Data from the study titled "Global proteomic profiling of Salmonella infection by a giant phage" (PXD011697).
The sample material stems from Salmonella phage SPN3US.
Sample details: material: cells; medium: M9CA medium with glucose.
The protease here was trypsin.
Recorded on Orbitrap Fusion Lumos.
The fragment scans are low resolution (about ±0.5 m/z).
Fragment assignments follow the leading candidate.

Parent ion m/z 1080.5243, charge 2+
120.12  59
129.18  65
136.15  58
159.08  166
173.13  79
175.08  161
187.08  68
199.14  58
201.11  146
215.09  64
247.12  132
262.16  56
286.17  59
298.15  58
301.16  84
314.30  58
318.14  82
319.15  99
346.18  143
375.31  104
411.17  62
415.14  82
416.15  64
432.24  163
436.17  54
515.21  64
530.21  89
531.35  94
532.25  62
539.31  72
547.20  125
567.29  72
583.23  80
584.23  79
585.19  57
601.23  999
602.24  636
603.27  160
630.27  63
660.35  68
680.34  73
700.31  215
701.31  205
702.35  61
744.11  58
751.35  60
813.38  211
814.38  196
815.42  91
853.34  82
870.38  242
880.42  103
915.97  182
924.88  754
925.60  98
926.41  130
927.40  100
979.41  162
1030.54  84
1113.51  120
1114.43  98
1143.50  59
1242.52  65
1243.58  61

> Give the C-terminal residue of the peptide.
R = arginine.

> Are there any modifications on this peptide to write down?
None.

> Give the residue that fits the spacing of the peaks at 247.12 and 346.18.
Gap: 99.06 | Match: valine (V) | Residue mass: 99.07

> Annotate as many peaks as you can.
mz,ion
175.08,y1+
262.16,y2+
375.31,y3+
601.23,y5+
700.31,y6+
813.38,y7+
926.41,y8+
247.12,b2+
346.18,b3+
583.23,y5-H2O+
744.11,b6-NH3+
318.14,a3+
159.08,immonium W

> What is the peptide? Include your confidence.
MDVWNDSAEWILVPEISR
Confidence: firm, 99%

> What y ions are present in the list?
y1, y2, y3, y5, y6, y7 and y8.

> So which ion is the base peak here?
At m/z 601.23 the ion is y5+, which denotes the last 5 residues (PEISR), charge 1+.

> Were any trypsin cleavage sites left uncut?
The peptide contains none.

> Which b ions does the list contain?
b2 and b3.